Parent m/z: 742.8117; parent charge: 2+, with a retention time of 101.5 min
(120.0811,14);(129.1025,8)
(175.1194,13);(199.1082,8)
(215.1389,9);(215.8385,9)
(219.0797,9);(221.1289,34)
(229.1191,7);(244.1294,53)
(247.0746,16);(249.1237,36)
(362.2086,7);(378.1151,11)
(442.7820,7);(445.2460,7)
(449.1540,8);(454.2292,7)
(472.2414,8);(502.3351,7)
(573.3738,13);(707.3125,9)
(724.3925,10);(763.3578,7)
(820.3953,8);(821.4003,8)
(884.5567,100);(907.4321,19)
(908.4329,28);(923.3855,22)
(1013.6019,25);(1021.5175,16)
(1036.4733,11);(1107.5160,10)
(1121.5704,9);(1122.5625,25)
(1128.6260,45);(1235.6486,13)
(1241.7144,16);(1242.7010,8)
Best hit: DMMAIC(cam)WLC(cam)ER
Est. probability: 99%
PTMs: carbamidomethylation on C6 and carbamidomethylation on C9
Elemental formula: C61H97N17O18S4
Monoisotopic mass: 1483.6080 Da
Mass error: +0.5 ppm
Intensity explained: 16%
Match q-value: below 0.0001
Observed mass: 1483.609 Da
Residues whose order the peaks leave open: D1-M2, W7-E10
Ions assigned: 175.1194 y1, 219.0797 a2, 247.0746 b2, 378.1151 b3, 449.1540 b4, 763.3578 y5, 923.3855 y6, 1036.4733 y7, 1107.5160 y8
Probably mixed in: SGVLDEPTIATILR (2+, m/z 742.92): 244.1294 b3, 472.2414 b5, 502.3351 y4, 573.3738 y5, 884.5567 y8, 1013.6019 y9, 1128.6260 y10, 1241.7144 y11

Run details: Taxonomy: Mus musculus. Sample conditions: genotype: wild type; health: healthy. Peptides were generated by digestion with trypsin. Instrument and fragmentation method: Q Exactive HF-X, HCD.